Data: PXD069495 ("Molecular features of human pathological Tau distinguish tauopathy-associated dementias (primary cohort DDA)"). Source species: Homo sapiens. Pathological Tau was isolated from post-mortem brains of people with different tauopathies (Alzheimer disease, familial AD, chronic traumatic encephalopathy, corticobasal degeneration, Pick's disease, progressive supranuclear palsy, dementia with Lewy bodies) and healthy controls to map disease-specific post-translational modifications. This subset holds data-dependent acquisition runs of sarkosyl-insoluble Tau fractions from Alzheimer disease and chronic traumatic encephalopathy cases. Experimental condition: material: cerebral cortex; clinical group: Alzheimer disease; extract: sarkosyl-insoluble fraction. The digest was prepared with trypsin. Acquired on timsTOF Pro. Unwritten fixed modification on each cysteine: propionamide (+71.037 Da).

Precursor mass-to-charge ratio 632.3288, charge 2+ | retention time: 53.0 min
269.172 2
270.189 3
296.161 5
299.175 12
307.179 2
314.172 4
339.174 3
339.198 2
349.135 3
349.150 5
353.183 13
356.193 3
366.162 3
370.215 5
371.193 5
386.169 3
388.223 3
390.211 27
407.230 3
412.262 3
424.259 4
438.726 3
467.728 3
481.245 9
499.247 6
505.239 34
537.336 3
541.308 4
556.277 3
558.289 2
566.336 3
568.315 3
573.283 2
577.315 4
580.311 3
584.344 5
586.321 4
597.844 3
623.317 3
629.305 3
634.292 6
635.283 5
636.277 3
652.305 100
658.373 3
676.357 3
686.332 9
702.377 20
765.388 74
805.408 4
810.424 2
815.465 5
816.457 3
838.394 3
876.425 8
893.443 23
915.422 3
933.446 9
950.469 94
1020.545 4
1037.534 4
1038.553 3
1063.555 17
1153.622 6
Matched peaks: 296.161 is b3-H2O, 314.172 is b3, 353.183 is b4-H2O, 371.193 is b4, 390.211 is y3, 481.245 is b5-H2O, 499.247 is b5, 505.239 is y4, 623.317 is precursor-H2O++, 634.292 is y5-H2O, 635.283 is y5-NH3, 652.305 is y5, 765.388 is y6, 876.425 is y7-NH3, 893.443 is y7, 933.446 is y8-NH3, 950.469 is y8, 1063.555 is y9
Possible sequences: {"EALGQIFDSQR": "high"}
Mods: none | Elemental formula: C54H86N16O19 | Monoisotopic mass: 1262.6255 Da | Bond coverage: 7 of 10 | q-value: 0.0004 | From protein: Galectin-3-binding protein (LGALS3BP, Q08380) | Position in protein: 141-151 | Precursor neutral mass: 1262.643 Da | Specificity: one end was not made by the enzyme | Residues whose order the peaks leave open: E1-A2, S9-R11